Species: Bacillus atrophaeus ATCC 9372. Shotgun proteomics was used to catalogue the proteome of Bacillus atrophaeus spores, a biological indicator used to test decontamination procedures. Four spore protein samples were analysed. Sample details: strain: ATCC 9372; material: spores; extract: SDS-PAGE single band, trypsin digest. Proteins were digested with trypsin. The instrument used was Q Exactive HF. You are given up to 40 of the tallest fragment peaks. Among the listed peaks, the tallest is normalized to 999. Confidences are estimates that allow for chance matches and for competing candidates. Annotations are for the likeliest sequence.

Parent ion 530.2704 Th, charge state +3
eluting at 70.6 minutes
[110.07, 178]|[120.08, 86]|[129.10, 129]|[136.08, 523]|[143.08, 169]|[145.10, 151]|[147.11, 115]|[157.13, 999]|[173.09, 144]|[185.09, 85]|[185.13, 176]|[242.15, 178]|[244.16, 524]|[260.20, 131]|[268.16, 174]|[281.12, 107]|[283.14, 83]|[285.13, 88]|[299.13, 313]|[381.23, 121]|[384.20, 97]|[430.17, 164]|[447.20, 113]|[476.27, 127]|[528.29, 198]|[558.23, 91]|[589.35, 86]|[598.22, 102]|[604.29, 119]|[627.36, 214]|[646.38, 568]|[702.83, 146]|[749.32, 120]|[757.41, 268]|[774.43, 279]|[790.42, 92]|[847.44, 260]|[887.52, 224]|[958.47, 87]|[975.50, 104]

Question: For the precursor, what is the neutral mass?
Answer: That works out to 1587.789 Da: (m/z − 1.00728) × 3.

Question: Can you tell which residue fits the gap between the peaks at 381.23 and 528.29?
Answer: For a gap of 147.06, the match is phenylalanine (F), with residue mass 147.07.

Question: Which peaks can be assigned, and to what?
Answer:
147.11,y1
244.16,y2
381.23,y3
528.29,y4
627.36,y5
790.42,y6
847.44,y7
975.50,y8
702.83,y12^2+
185.13,b2
129.10,y1-H2O
958.47,y8-NH3
157.13,a2
185.09,PS internal
281.12,PSN-H2O internal
285.13,FH internal
299.13,PSN internal
384.20,VFH internal
430.17,PSNM internal
558.23,PSNMQ internal
110.07,imm H
120.08,imm F
136.08,imm Y

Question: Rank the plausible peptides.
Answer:
1. AIPSNMQGYVFHPK (99%)
Likely co-fragmented peptide: ATLQGLSELK, charge 2, m/z 530.31; its peaks: b2 173.09, y2 260.20, y4 476.27, y5 589.35, y6 646.38, y7 774.43, y8 887.52